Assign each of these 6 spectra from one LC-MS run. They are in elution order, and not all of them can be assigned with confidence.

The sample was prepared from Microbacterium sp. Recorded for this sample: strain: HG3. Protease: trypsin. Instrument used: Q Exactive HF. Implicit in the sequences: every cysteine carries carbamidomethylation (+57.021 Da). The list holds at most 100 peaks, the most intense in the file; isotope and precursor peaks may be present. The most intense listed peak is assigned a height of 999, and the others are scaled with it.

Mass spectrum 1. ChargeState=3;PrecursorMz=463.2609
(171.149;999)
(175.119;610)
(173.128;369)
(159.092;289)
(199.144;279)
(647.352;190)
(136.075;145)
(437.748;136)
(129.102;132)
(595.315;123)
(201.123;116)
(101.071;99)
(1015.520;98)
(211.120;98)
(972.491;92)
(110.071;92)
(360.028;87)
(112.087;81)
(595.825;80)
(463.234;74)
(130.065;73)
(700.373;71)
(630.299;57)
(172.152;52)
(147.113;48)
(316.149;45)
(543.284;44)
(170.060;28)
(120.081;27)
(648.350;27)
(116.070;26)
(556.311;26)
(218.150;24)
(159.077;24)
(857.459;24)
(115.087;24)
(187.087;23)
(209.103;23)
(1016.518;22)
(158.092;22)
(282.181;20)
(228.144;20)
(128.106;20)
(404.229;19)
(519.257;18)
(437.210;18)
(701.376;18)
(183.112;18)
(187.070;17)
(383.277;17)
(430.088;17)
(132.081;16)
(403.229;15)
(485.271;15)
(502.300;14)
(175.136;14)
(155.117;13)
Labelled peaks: 112.087 -> imm. R-17, 120.081 -> imm. F, 158.092 -> y1-17, 159.077 -> int DA-28, 171.149 -> a2, 172.152 -> a2+i, 173.128 -> int VT-28, 175.119 -> y1, 183.112 -> int VT-18, 187.070 -> int DA, 199.144 -> b2, 201.123 -> int VT, 228.144 -> int AR, 282.181 -> b3-18, 316.149 -> int TVD, 437.210 -> y3, 437.748 -> y7^2, 595.315 -> y10^2, 647.352 -> y5, 648.350 -> y5+i, 857.459 -> y7-17, 972.491 -> y8-17
Top candidate: VVTVDARPLFDR
Confidence: strong
Other contenders: none in contention
Elemental formula: C62H102N18O18
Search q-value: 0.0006
Another precursor seems to contribute: KQLDAWQDWAK/3 at m/z 463.57, with 147.113 -> y1, 218.150 -> y2, 404.229 -> y3, 485.271 -> b4, 519.257 -> y4, 556.311 -> b5

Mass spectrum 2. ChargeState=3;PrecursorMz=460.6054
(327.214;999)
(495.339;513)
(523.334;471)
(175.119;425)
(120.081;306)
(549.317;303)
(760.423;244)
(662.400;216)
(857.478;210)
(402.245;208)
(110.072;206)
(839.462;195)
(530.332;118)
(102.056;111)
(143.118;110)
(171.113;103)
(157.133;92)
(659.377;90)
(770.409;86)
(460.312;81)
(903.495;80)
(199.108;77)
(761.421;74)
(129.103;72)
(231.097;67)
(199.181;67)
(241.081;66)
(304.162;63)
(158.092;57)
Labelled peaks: 102.056 -> imm. E, 143.118 -> int GL-28, 158.092 -> y1-17, 171.113 -> int GL, 175.119 -> y1, 199.108 -> int PT, 231.097 -> int TE, 304.162 -> y2, 327.214 -> b3, 495.339 -> a5, 523.334 -> b5, 530.332 -> y4, 659.377 -> y5, 760.423 -> y6, 761.421 -> y6+i, 839.462 -> y7-18, 857.478 -> y7
Top candidate: RGLPVPTEILER
Confidence: very strong
Other contenders: none in contention
Elemental formula: C61H106N18O18
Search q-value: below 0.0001

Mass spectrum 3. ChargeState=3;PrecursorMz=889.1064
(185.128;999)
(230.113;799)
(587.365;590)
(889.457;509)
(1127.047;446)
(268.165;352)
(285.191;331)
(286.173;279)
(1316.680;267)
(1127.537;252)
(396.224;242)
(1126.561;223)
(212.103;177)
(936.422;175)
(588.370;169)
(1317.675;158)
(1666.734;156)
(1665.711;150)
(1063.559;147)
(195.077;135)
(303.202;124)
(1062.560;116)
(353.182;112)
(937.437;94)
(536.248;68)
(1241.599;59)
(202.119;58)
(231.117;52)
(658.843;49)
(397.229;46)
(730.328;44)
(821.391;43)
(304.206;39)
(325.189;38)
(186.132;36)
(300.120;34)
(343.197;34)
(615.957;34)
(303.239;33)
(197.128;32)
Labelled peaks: 185.128 -> b2, 186.132 -> b2+i, 202.119 -> int TQ-28, 212.103 -> int TQ-18, 230.113 -> int TQ, 231.117 -> int TQ+i, 268.165 -> b3-18, 286.173 -> b3, 300.120 -> int PDS, 325.189 -> int ITQ-18, 343.197 -> int ITQ, 396.224 -> b4-18, 397.229 -> b4-18+i, 536.248 -> int PDSVH, 587.365 -> y4, 588.370 -> y4+i, 658.843 -> y11^2, 1126.561 -> y19^2, 1316.680 -> y11, 1317.675 -> y11+i
Top candidate: AITQPDSVHWVDGSRAENDWLLR
Confidence: very weak
Other contenders: ALTQPDSVHWVDGSRAENDWLLR - very weak

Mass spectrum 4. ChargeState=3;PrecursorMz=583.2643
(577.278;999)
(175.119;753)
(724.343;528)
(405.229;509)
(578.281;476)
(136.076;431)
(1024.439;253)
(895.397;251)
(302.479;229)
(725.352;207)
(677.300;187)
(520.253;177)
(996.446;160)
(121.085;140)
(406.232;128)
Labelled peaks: 175.119 -> y1, 405.229 -> y3, 406.232 -> y3+i, 520.253 -> y4, 577.278 -> y5, 578.281 -> y5+i, 677.300 -> b5-18, 724.343 -> y6, 725.352 -> y6+i, 895.397 -> b7, 996.446 -> a8, 1024.439 -> b8
Top candidate: EFRDFAEEFGDMVR
Confidence: strong
Other contenders: none in contention
Elemental formula: C77H110N20O25S
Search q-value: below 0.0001

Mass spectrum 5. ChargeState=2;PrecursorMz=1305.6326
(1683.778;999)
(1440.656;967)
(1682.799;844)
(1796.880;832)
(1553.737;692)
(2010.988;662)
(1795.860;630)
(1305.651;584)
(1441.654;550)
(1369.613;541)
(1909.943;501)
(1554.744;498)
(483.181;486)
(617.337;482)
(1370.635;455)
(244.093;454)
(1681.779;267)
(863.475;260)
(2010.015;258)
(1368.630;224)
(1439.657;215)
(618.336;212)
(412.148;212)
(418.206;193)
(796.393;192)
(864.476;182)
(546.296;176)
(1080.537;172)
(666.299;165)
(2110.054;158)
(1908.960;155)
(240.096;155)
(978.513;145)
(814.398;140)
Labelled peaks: 244.093 -> b2, 418.206 -> y3, 546.296 -> y4, 617.337 -> y5, 618.336 -> y5+i, 863.475 -> y7, 864.476 -> y7+i, 978.513 -> y8, 1368.630 -> y11, 1439.657 -> y12, 1681.779 -> y14
Top candidate: ENDGSVTLLELACETDFVAKNER
Confidence: strong
Other contenders: none in contention
Elemental formula: C109H176N30O42S
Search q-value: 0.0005
Protein: Elongation factor Ts (tsf, A0A4Y3QPW3)
Residues: 66-88

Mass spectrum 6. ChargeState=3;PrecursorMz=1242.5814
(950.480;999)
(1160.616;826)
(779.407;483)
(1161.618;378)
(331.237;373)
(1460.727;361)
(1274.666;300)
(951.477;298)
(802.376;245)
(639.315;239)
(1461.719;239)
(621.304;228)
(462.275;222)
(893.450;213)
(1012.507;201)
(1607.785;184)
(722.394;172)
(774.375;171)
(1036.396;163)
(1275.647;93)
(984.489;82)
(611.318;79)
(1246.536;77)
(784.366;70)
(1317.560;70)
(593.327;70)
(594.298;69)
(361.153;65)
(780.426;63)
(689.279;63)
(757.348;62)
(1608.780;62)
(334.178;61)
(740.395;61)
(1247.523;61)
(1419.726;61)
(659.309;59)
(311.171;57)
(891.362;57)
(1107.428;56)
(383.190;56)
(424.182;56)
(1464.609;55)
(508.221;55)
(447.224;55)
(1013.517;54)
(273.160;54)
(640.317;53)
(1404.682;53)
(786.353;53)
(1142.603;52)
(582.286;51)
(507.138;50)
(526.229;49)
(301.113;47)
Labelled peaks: 301.113 -> int GEN, 331.237 -> y3, 334.178 -> b3, 447.224 -> y8^2, 462.275 -> y4, 507.138 -> int EDM(ox)D, 593.327 -> int PLPDVA, 611.318 -> a6, 621.304 -> b6-18, 639.315 -> b6, 640.317 -> b6+i, 659.309 -> int PDVAFE, 722.394 -> y6, 779.407 -> y7, 784.366 -> b7-18, 802.376 -> b7, 893.450 -> y8, 950.480 -> y9, 951.477 -> y9+i, 1012.507 -> b9, 1013.517 -> b9+i, 1160.616 -> y11, 1161.618 -> y11+i, 1274.666 -> y12, 1460.727 -> y14, 1461.719 -> y14+i, 1607.785 -> y15, 1608.780 -> y15+i
Top candidate: LGYSAFYPLPDVAFEDM(ox)DAFGENPIGNGPYMLAK
Confidence: strong
Other contenders: none in contention
Elemental formula: C172H245N37O52S2
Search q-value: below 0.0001
Protein: ABC transporter substrate-binding protein (MLI01_17770, A0A4Y4B843)
Residues: 182-215